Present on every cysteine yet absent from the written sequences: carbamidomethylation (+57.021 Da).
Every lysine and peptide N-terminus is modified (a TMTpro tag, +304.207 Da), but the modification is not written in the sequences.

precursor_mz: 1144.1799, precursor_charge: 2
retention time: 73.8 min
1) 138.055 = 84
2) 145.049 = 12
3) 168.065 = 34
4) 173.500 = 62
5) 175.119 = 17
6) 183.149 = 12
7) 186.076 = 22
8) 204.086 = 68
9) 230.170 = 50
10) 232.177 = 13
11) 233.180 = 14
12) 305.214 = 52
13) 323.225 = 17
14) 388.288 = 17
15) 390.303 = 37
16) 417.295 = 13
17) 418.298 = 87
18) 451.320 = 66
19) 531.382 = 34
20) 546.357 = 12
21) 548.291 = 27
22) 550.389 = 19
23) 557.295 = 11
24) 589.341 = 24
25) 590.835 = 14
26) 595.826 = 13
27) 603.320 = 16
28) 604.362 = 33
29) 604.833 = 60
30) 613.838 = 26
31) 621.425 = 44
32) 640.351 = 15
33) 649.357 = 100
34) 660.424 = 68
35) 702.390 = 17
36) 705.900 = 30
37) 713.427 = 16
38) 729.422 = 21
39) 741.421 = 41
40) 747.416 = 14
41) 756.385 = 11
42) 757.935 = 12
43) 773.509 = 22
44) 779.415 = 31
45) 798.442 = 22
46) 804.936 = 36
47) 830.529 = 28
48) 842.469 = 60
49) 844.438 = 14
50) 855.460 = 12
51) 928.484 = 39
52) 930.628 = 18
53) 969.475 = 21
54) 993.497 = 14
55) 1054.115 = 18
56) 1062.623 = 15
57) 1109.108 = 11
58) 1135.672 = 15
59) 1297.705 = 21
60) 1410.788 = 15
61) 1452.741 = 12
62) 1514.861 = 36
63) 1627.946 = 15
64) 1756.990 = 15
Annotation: {"y1 +R": 175.12, "y5": 603.32, "y6 +V": 702.39, "y8 +PE": 928.48, "y10(2+) +PK": 729.42, "y11 +G": 1514.86, "y11(2+)": 757.94, "y12 +L": 1627.95, "y13 +E": 1756.99, "b1 +L": 418.30, "b2 +L": 531.38, "b3 +E": 660.42, "b4 +L": 773.51, "b5 +G": 830.53, "a1": 390.30, "parent-NH3(2+)": 1135.67, "tag ion": 305.21}
Proposed peptide: LLELGPKPEVAQQTR (0.99)
Chemical formula: C90[13C]14H177N23[15N]4O29; Monoisotopic mass: 2286.3557 Da; Bond coverage: 9 of 14; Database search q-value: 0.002; Protein match: Coatomer subunit alpha (Copa, G3V6T1); Measured neutral mass: 2286.345 Da

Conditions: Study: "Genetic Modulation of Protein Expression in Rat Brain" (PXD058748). The sample was taken from Rattus norvegicus. Sample conditions: material: whole brain. The peptides come from proteins digested with trypsin. The spectra come from Orbitrap Fusion, and fragmentation was by HCD.